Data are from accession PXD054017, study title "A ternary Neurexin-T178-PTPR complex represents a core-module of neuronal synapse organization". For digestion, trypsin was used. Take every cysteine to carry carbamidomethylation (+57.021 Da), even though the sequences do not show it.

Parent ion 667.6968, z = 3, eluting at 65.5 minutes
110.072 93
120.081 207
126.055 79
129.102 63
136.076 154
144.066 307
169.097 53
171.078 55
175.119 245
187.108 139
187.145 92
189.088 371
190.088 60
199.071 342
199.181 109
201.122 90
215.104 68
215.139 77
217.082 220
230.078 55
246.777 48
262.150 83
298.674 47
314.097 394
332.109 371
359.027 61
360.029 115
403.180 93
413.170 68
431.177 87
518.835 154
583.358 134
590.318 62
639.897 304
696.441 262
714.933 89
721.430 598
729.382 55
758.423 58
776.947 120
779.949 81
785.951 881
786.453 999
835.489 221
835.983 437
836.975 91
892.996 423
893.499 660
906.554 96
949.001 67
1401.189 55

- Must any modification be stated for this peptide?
  Nope.

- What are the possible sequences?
  DTDVEYLEIARPPLTLR
Reliability: probable, 90%
Other possibilities: none

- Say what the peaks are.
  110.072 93 none
120.081 207 none
126.055 79 none
129.102 63 none
136.076 154 Y immonium
144.066 307 none
169.097 53 none
171.078 55 none
175.119 245 y1
187.108 139 int(DV-CO)
187.145 92 int(LT-CO)
189.088 371 a2
190.088 60 none
199.071 342 b2-H2O
199.181 109 none
201.122 90 none
215.104 68 int(DV)
215.139 77 int(LT)
217.082 220 b2
230.078 55 none
246.777 48 none
262.150 83 none
298.674 47 none
314.097 394 b3-H2O
332.109 371 b3
359.027 61 none
360.029 115 none
403.180 93 a4
413.170 68 b4-H2O
431.177 87 b4
518.835 154 y9(2+)
583.358 134 y10(2+)
590.318 62 none
639.897 304 y11(2+)
696.441 262 y6
714.933 89 none
721.430 598 y12(2+)
729.382 55 none
758.423 58 none
776.947 120 y13-H2O(2+)
779.949 81 none
785.951 881 y13(2+)
786.453 999 y13(2+) 13C
835.489 221 y14(2+)
835.983 437 none
836.975 91 none
892.996 423 y15(2+)
893.499 660 y15(2+) 13C
906.554 96 y8-NH3
949.001 67 none
1401.189 55 none

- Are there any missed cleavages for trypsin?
  No site was missed.

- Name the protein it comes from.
  Leucine-rich glioma-inactivated protein 1 (Lgi1, Q8K4Y5, Rattus norvegicus), residues 379 to 395.

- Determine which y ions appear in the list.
  y1, y6, y9, y10, y11, y12, y13, y14 and y15.

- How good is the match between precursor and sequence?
  That is an error of +5.3 ppm, since the calculated m/z is 667.6932.